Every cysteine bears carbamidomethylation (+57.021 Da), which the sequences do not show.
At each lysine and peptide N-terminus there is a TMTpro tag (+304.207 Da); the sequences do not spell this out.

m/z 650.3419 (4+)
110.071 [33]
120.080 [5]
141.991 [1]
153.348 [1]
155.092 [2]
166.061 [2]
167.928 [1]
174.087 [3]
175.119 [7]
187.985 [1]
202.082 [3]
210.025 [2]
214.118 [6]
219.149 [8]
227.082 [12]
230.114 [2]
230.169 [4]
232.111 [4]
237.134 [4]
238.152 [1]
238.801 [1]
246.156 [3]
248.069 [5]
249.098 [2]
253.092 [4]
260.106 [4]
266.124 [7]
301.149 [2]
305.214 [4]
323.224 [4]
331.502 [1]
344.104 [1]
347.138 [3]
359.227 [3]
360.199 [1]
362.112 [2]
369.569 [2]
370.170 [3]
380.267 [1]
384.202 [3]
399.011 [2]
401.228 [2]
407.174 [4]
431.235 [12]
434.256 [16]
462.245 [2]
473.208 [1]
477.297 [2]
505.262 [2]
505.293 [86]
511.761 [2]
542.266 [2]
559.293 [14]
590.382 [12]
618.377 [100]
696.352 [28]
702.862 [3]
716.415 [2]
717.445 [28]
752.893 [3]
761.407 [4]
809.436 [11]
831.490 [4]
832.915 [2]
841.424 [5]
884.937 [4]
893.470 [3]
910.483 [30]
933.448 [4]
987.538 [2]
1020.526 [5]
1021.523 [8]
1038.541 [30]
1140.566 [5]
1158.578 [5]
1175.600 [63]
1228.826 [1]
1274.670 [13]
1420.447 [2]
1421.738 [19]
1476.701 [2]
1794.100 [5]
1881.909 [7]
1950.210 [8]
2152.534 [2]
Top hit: EAIVNSCVFVHQTLHQANAR [99%]
Theoretical neutral mass: 2597.3457 Da; Explained intensity: 83%; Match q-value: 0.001; Residues whose order the peaks leave open: S6-V8
Fragment matches: Imm-H (110.071), Imm-F (120.080), int(NS-CO) (174.087), y1 (175.119), int(NS) (202.082), int(VN) (214.118), int(QT) (230.114), int(CV-CO) (232.111), int(VH) (237.134), y2 (246.156), int(SC) (248.069), int(CV) (260.106), int(HQ) (266.124), int(VNS) (301.149), cleaved tag (305.214), int(NSC-H2O) (344.104), int(SCV) (347.138), y3 (360.199), int(NSC) (362.112), int(FVH) (384.202), int(CVF) (407.174), y4 (431.235), b1 (434.256), a2 (477.297), b2 (505.293), y5-NH3 (542.266), y5 (559.293), a3 (590.382), b3 (618.377), y6 (696.352), y12-NH3++ (702.862), b4 (717.445), y7 (809.436), b5 (831.490), y8 (910.483), b15++ (1020.526), y9-NH3 (1021.523), y9 (1038.541), y10-NH3 (1158.578), y10 (1175.600), y11 (1274.670), y12 (1421.738), y16 (1881.909)

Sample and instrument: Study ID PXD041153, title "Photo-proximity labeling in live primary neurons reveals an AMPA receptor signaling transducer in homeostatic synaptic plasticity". The sample was obtained from Rattus norvegicus. Sample conditions: material: primary neurons. Proteins were cut into peptides with trypsin. Tandem mass spectra were obtained on Orbitrap Exploris 480. Where isotope peaks gave a fragment's charge, it was converted to its singly charged m/z.